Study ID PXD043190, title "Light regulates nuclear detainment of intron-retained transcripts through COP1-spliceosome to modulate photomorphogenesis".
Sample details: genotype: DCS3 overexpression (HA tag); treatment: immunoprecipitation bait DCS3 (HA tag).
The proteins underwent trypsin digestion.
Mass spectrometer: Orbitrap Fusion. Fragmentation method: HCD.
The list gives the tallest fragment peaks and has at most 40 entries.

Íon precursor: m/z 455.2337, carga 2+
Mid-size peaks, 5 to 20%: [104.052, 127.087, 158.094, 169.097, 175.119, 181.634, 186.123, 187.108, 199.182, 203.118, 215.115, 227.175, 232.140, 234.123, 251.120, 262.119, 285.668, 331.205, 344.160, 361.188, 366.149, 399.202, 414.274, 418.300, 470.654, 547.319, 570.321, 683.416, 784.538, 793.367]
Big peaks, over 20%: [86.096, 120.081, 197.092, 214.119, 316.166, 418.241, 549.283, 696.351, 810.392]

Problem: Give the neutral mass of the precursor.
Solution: With 1.00728 as the proton mass, (m/z − 1.00728) × 2 = 908.453 Da.

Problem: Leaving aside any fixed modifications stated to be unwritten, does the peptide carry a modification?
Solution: No, none.

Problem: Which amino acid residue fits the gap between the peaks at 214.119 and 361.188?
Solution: They sit 147.069 apart, and that matches phenylalanine (F) (residue mass 147.068).

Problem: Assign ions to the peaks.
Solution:
ion	m/z
y1	175.119
y2	232.140
y4	418.241
y5	549.283
y6	696.351
y7	810.392
b2	214.119
b3	361.188
y1-NH3	158.094
y2-NH3	215.115
y7-NH3	793.367
b2-NH3	197.092
b3-NH3	344.160
a2	186.123
internal SV-H2O	169.097
internal SV	187.108
internal NF-CO	234.123
internal NF	262.119
internal FMS	366.149
immonium M	104.052
immonium F	120.081

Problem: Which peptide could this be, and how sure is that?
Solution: VNFMSVGR
P(correct): 99%